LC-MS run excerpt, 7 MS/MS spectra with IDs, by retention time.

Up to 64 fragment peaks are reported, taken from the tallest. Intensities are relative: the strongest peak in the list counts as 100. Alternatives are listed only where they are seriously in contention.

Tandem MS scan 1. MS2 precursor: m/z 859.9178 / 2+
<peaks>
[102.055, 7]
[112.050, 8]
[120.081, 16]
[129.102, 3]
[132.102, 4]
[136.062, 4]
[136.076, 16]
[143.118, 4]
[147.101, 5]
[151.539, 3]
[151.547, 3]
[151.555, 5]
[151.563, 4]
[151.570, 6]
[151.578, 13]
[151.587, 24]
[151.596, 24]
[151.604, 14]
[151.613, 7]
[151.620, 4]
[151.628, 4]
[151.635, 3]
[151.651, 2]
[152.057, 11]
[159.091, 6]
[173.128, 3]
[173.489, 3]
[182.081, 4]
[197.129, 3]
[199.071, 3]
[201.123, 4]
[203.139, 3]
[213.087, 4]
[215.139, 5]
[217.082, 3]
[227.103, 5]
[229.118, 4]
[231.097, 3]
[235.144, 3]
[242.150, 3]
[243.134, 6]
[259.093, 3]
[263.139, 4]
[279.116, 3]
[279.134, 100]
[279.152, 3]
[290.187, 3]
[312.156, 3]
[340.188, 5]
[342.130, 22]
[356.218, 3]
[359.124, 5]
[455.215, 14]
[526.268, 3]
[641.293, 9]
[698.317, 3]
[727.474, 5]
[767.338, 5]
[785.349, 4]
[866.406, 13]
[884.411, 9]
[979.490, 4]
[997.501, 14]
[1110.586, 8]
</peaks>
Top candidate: DPELWGSVLLESNPY - near certain, 99%
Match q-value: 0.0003
Protein: Clathrin heavy chain 1 (CLTC, Q00610)
Location: 952-966
Observed mass: 1717.821 Da
Annotation:
| m/z | ion |
|---|---|
| 102.055 | imm E |
| 136.076 | imm Y |
| 159.091 | imm W |
| 182.081 | y1+ |
| 199.071 | internal ES-H2O |
| 213.087 | b2+ |
| 215.139 | internal EL-CO |
| 217.082 | internal ES |
| 227.103 | internal PE |
| 243.134 | internal EL |
| 279.134 | y2+ |
| 340.188 | internal PEL |
| 342.130 | b3+ |
| 356.218 | internal LLE |
| 455.215 | b4+ |
| 526.268 | internal PELW |
| 641.293 | b5+ |
| 698.317 | b6+ |
| 767.338 | b7-H2O+ |
| 785.349 | b7+ |
| 866.406 | b8-H2O+ |
| 884.411 | b8+ |
| 979.490 | b9-H2O+ |
| 997.501 | b9+ |
| 1110.586 | b10+ |

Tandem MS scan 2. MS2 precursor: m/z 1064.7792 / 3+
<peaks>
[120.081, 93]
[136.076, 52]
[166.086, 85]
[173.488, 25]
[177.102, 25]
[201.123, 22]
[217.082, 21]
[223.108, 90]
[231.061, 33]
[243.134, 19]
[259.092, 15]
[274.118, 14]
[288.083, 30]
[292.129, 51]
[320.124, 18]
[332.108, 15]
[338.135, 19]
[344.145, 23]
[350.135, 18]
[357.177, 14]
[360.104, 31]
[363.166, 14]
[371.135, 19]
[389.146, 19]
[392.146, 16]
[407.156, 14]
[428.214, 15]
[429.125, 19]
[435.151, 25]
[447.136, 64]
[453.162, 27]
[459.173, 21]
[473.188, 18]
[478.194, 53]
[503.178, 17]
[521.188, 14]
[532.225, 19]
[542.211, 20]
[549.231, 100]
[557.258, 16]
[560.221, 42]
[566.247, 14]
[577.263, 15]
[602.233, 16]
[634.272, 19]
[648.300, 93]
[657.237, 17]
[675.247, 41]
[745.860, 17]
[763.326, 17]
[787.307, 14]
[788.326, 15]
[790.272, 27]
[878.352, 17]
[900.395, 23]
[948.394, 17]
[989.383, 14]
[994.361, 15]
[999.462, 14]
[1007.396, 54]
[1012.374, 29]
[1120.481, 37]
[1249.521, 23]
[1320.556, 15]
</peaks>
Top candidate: ADYQAVDDEIEANLEEFDISEDDIDDGF - near certain, 99%
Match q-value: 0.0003
Protein: Calpain-2 catalytic subunit (CAPN2, P17655)
Location: 507-534
Observed mass: 3191.316 Da
Annotation:
| m/z | ion |
|---|---|
| 120.081 | imm F |
| 136.076 | imm Y |
| 166.086 | y1+ |
| 201.123 | internal IS |
| 217.082 | internal SE |
| 223.108 | y2+ |
| 231.061 | internal DD |
| 243.134 | internal EI |
| 259.092 | internal EE |
| 288.083 | internal DDG |
| 292.129 | internal YQ |
| 320.124 | y3-H2O+ |
| 332.108 | internal SED |
| 338.135 | y3+ |
| 344.145 | internal DDI |
| 350.135 | b3+ |
| 357.177 | internal NLE |
| 360.104 | internal DDE |
| 363.166 | internal YQA |
| 392.146 | internal EFD |
| 407.156 | internal DYQ |
| 428.214 | internal IEAN |
| 435.151 | y4-H2O+ |
| 447.136 | internal SEDD |
| 453.162 | y4+ |
| 459.173 | internal VDDE |
| 473.188 | internal DDEI |
| 478.194 | b4+ |
| 521.188 | internal EEFD |
| 549.231 | b5+ |
| 566.247 | y5+ |
| 648.300 | b6+ |
| 763.326 | b7+ |
| 878.352 | b8+ |
| 989.383 | b9-H2O+ |
| 994.361 | y9-H2O+ |
| 1007.396 | b9+ |
| 1012.374 | y9+ |
| 1120.481 | b10+ |
| 1249.521 | b11+ |
| 1320.556 | b12+ |

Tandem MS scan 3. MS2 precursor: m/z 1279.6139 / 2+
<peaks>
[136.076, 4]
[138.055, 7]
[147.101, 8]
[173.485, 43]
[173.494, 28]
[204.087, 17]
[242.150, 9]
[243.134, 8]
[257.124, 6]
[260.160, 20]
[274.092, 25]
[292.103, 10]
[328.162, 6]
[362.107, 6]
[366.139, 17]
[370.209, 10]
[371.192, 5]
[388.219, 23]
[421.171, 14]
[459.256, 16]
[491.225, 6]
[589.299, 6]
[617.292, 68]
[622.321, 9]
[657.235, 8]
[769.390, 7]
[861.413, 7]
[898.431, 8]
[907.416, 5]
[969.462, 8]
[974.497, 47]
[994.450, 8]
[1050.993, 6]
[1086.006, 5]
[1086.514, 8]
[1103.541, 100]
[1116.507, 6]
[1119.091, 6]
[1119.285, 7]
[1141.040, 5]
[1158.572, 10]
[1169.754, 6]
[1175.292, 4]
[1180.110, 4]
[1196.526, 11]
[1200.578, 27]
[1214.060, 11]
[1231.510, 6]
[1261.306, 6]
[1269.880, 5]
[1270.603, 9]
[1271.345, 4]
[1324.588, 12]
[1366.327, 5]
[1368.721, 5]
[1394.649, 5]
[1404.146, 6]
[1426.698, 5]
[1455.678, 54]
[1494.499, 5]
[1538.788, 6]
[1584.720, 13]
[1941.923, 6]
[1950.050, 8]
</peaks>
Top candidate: YAGEPVPFIEPPESFEFYAQQL - near certain, 99%
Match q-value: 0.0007
Protein: Leucine-rich PPR motif-containing protein, mitochondrial (LRPPRC, P42704)
Location: 1365-1386
Observed mass: 2557.213 Da
Annotation:
| m/z | ion |
|---|---|
| 136.076 | imm Y |
| 242.150 | y2-H2O+ |
| 243.134 | y2-NH3+ |
| 257.124 | internal QQ |
| 260.160 | y2+ |
| 328.162 | internal AQQ |
| 370.209 | y3-H2O+ |
| 371.192 | y3-NH3+ |
| 388.219 | y3+ |
| 421.171 | b4+ |
| 459.256 | y4+ |
| 491.225 | internal YAQQ |
| 589.299 | a6+ |
| 617.292 | b6+ |
| 622.321 | y5+ |
| 769.390 | y6+ |
| 861.413 | b8+ |
| 898.431 | y7+ |
| 974.497 | b9+ |
| 1103.541 | b10+ |
| 1270.603 | prec-H2O++ |
| 1426.698 | b13+ |
| 1455.678 | y12+ |
| 1584.720 | y13+ |
| 1941.923 | y16+ |

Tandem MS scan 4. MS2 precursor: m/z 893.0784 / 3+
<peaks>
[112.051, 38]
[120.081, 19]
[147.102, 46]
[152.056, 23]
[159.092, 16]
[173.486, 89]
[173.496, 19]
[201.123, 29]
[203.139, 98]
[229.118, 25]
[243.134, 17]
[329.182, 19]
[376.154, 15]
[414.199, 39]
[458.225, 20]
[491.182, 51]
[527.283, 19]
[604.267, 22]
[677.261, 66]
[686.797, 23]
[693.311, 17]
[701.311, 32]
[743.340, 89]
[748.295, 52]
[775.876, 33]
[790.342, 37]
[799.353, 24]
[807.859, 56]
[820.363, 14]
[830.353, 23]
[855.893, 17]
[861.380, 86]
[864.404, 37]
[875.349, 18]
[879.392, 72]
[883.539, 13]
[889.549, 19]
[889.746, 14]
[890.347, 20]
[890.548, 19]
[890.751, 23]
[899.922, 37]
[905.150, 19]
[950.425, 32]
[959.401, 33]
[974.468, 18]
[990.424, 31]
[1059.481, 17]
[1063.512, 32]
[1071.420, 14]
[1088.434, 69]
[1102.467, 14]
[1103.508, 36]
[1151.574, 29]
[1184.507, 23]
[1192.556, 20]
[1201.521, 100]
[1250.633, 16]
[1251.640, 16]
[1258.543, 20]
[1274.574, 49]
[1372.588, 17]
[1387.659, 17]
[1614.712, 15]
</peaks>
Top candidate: SLQENEEEEIGNLELAWDM(ox)LDLA - near certain, 98%
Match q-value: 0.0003
Protein: Nuclear autoantigenic sperm protein (NASP, P49321)
Location: 503-525
Observed mass: 2676.213 Da
Annotation:
| m/z | ion |
|---|---|
| 159.092 | imm W |
| 201.123 | b2+ |
| 203.139 | y2+ |
| 329.182 | b3+ |
| 376.154 | internal DM(ox)L |
| 414.199 | internal EIGN |
| 458.225 | b4+ |
| 491.182 | internal DM(ox)LD |
| 693.311 | y6+ |
| 701.311 | b6+ |
| 830.353 | b7+ |
| 861.380 | y7-H2O+ |
| 879.392 | y7+ |
| 950.425 | y8+ |
| 959.401 | b8+ |
| 1063.512 | y9+ |
| 1071.420 | b9-NH3+ |
| 1088.434 | b9+ |
| 1192.556 | y10+ |
| 1201.521 | b10+ |
| 1258.543 | b11+ |
| 1372.588 | b12+ |
| 1614.712 | b14+ |

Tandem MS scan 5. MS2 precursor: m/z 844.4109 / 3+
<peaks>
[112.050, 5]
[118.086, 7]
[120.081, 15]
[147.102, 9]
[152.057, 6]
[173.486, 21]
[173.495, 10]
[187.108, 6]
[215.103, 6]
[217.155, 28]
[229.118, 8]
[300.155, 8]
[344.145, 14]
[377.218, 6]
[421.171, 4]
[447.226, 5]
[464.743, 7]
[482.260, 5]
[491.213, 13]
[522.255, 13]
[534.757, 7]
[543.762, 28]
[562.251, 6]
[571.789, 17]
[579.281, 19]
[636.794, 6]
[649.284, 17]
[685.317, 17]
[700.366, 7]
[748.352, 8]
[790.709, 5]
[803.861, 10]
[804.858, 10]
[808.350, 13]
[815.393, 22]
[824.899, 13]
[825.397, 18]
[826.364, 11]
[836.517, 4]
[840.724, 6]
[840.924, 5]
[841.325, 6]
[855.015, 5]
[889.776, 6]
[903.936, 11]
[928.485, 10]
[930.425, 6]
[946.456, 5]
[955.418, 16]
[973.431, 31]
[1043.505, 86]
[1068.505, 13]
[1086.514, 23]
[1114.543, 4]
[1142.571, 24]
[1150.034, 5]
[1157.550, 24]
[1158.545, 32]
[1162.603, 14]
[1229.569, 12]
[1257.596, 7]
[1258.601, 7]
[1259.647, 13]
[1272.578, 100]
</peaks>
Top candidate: EPPPEFEFIADPPSISAFDLDVV - very likely, 90%
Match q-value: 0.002
Protein: Splicing factor 3A subunit 1 (SF3A1, Q15459)
Location: 145-167
Observed mass: 2530.211 Da
Annotation:
| m/z | ion |
|---|---|
| 118.086 | y1+ |
| 120.081 | imm F |
| 217.155 | y2+ |
| 300.155 | internal IAD |
| 344.145 | internal DLD |
| 421.171 | internal SAFD |
| 447.226 | internal FIAD |
| 482.260 | internal PPSIS |
| 491.213 | internal FDLD |
| 808.350 | b7-H2O+ |
| 826.364 | b7+ |
| 955.418 | b8-H2O+ |
| 973.431 | b8+ |
| 1068.505 | b9-H2O+ |
| 1086.514 | b9+ |
| 1157.550 | b10+ |
| 1158.545 | b10+ M+1 |
| 1162.603 | y11+ |
| 1259.647 | y12+ |
| 1272.578 | b11+ |

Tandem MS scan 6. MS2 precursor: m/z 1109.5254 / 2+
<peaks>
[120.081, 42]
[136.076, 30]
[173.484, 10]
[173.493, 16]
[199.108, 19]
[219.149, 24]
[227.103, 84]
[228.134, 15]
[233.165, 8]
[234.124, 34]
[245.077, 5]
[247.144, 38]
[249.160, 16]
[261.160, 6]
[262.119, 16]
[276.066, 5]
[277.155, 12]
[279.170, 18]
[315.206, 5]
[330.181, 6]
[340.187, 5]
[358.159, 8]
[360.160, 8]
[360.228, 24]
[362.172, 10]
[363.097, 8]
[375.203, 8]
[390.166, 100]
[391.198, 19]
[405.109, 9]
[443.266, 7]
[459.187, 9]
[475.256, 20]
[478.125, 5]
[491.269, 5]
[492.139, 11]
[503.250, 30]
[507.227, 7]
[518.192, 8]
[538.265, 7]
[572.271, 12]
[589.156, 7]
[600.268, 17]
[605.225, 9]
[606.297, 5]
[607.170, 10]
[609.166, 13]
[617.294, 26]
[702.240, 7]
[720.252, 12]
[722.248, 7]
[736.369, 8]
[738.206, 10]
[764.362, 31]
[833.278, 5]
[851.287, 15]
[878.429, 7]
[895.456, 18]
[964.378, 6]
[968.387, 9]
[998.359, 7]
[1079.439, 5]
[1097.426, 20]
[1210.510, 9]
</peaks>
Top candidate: VFIMDSC(cam)DELIPEYLNFI - near certain, 99%
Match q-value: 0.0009
Observed mass: 2217.036 Da
Annotation:
| m/z | ion |
|---|---|
| 120.081 | imm F |
| 136.076 | imm Y |
| 219.149 | a2+ |
| 247.144 | b2+ |
| 261.160 | y2-H2O+ |
| 279.170 | y2+ |
| 340.187 | internal IPE |
| 358.159 | internal DEL |
| 360.160 | internal IMD |
| 360.228 | b3+ |
| 363.097 | internal DSC(cam) |
| 375.203 | y3-H2O+ |
| 390.166 | internal PEY |
| 391.198 | internal YLN |
| 405.109 | internal C(cam)DE |
| 478.125 | internal DSC(cam)D |
| 491.269 | b4+ |
| 492.139 | internal SC(cam)DE |
| 503.250 | internal IPEY |
| 507.227 | internal FIMD |
| 518.192 | internal C(cam)DEL |
| 538.265 | internal YLNF |
| 606.297 | b5+ |
| 617.294 | internal PEYLN |
| 764.362 | internal PEYLNF |
| 878.429 | y7-NH3+ |
| 895.456 | y7+ |
| 968.387 | b8+ |
| 1097.426 | b9+ |
| 1210.510 | b10+ |

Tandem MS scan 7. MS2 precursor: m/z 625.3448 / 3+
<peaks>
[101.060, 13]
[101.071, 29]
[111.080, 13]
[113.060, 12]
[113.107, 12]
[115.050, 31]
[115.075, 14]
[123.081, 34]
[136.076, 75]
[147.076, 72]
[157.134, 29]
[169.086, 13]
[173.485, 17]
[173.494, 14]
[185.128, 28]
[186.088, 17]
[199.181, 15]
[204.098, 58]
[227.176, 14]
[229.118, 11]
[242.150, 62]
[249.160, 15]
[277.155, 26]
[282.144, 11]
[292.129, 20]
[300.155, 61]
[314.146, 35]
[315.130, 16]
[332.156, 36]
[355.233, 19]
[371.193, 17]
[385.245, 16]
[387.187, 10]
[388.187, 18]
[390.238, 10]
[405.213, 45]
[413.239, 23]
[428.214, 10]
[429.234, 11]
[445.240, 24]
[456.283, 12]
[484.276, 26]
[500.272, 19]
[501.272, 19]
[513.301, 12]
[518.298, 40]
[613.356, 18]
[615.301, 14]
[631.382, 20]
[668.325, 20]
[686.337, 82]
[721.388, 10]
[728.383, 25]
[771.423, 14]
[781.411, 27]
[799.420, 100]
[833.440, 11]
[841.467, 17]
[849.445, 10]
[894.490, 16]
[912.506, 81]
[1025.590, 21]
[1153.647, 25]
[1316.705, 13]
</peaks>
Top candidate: LADLASDLLLQYLLQGGA - near certain, 99%
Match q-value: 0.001
Protein: Neurosecretory protein VGF (VGF, O15240)
Location: 324-341
Observed mass: 1873.013 Da
Annotation:
| m/z | ion |
|---|---|
| 101.071 | imm Q |
| 115.050 | internal GG |
| 136.076 | imm Y |
| 147.076 | y2+ |
| 157.134 | a2+ |
| 185.128 | b2+ |
| 186.088 | y3-H2O+ |
| 199.181 | internal LL-CO |
| 204.098 | y3+ |
| 227.176 | internal LL |
| 229.118 | internal DL |
| 242.150 | internal LQ |
| 249.160 | internal YL-CO |
| 277.155 | internal YL |
| 282.144 | b3-H2O+ |
| 292.129 | internal QY |
| 300.155 | b3+ |
| 314.146 | y4-H2O+ |
| 315.130 | y4-NH3+ |
| 332.156 | y4+ |
| 355.233 | internal LLQ |
| 371.193 | internal ADLA |
| 385.245 | a4+ |
| 387.187 | internal DLAS |
| 390.238 | internal YLL |
| 405.213 | internal LQY |
| 413.239 | b4+ |
| 428.214 | y5-NH3+ |
| 429.234 | internal SDLL |
| 445.240 | y5+ |
| 456.283 | a5+ |
| 484.276 | b5+ |
| 518.298 | internal LLQY |
| 668.325 | b7-H2O+ |
| 686.337 | b7+ |
| 721.388 | y7+ |
| 771.423 | a8+ |
| 781.411 | b8-H2O+ |
| 799.420 | b8+ |
| 849.445 | y8+ |
| 894.490 | b9-H2O+ |
| 912.506 | b9+ |
| 1025.590 | b10+ |
| 1153.647 | b11+ |
| 1316.705 | b12+ |

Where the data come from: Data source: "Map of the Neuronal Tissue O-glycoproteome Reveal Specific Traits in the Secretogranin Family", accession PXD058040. Sample: Homo sapiens. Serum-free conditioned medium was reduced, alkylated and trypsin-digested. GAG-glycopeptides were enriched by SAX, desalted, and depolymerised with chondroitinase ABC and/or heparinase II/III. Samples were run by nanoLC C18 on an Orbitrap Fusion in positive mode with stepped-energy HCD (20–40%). Recorded for this sample: strain: SH-SY5Y; material: conditioned culture medium (secretome); genotype: wild type; medium: serum-free RPMI. Enzymatic digestion was performed using trypsin. Measured on Orbitrap Fusion (HCD).